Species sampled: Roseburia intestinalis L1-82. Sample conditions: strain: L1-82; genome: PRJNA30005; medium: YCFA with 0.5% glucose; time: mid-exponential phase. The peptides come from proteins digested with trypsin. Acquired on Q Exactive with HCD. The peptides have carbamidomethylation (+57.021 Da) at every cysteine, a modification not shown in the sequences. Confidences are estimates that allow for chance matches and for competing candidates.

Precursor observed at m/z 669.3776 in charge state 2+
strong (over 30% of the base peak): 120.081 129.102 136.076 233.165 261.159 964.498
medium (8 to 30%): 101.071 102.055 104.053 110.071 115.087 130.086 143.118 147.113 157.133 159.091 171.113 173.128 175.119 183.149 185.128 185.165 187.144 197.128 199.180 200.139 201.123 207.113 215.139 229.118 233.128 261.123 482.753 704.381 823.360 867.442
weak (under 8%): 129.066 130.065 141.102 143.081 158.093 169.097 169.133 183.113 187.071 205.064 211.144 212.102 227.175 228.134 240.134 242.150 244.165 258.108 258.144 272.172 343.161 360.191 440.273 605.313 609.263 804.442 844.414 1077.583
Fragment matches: y1 +K (147.113), y5 (605.313), y6 +V (704.381), y7 +Y (867.442), y8 +P (964.498), y8++ (482.753), y9 +L (1077.583), b2 +IF (261.159), y1-H2O (129.102), y1-NH3 (130.086), a2 (233.165), PYV internal (360.191), E immonium (102.055), F immonium (120.081), Y immonium (136.076)
Best candidate: IFLPYVEESLK
Estimated confidence: 0.90
Competing matches: none in contention
Modified residues: none; Precursor error: +9.6 ppm; Backbone bonds with an ion: 6 of 10; Observed mass: 1336.741 Da; Residues the ladder does not order: I1-F2, E7-L10